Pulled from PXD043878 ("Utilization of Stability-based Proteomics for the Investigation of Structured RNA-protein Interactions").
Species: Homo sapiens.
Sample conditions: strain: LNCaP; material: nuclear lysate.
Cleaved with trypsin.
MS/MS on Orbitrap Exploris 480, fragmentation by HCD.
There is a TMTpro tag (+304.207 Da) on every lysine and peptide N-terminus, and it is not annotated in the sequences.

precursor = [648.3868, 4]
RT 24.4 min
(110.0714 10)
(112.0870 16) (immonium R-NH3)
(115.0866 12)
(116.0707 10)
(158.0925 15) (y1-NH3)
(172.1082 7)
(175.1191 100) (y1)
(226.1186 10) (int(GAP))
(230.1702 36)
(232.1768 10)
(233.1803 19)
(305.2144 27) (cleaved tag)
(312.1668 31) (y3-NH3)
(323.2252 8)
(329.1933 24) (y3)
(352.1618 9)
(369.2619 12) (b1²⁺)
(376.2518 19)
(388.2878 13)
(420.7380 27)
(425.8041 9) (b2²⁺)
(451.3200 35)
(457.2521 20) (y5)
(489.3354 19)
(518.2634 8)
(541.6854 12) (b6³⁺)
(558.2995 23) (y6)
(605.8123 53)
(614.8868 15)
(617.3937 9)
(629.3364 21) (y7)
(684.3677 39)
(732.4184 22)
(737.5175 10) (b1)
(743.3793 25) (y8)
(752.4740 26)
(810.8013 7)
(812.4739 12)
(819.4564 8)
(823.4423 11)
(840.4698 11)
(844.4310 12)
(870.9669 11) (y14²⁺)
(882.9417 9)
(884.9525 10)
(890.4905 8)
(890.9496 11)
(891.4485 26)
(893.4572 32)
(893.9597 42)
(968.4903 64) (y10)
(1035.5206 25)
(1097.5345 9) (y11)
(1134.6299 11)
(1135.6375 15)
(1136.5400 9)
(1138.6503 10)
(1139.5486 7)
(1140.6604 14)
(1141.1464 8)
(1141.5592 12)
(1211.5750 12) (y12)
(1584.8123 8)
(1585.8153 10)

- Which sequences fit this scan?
    KLPKNEPQNATGAPGR: 99%